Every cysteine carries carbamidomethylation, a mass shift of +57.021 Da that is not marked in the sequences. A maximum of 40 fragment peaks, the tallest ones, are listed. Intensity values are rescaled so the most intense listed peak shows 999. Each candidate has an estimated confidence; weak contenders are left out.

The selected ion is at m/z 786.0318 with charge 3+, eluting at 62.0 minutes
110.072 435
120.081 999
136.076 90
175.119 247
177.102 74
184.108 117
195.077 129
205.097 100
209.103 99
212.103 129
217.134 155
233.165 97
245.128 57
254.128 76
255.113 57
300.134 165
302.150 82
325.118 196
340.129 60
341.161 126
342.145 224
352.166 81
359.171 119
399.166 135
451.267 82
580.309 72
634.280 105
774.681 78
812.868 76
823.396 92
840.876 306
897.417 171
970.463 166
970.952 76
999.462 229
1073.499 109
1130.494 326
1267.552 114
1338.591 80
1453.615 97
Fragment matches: 175.12 = y(1), 451.27 = y(3), 580.31 = y(4), 823.40 = y(6), 970.46 = y(7), 1130.49 = y(8), 1267.55 = y(9), 634.28 = y(9)++, 1338.59 = y(10), 1453.62 = y(11), 840.88 = y(14)++, 897.42 = y(15)++, 970.95 = y(16)++, 999.46 = y(17)++, 212.10 = b(2), 359.17 = b(3), 195.08 = b(2)-NH3, 341.16 = b(3)-H2O, 342.15 = b(3)-NH3, 399.17 = b(4)-NH3, 184.11 = a(2), 177.10 = internal FG-CO, 205.10 = internal FG, 209.10 = internal AH, 217.13 = internal PF-CO, 245.13 = internal PF, 302.15 = internal PFG, 352.17 = internal FGF, 110.07 = imm H, 120.08 = imm F, 136.08 = imm Y
Peptide matches:
#1 NPFGFIGGIDAHCFNEEYLR (prob. 0.99)
Modifications: only the fixed ones
Formula: C107H150N28O31S
Monoisotopic mass: 2355.0743 Da
Precursor error: -0.3 ppm
Intensity explained: 85%
Backbone bonds with an ion: 14 of 19
From protein: Constitutive ornithine decarboxylase (speC, P21169)
Protein's organism: Escherichia coli

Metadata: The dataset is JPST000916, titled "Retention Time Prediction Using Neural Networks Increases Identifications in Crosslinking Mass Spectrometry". Material from Escherichia coli was analysed. Enzyme used for proteolysis: trypsin. Which instrument? Q Exactive.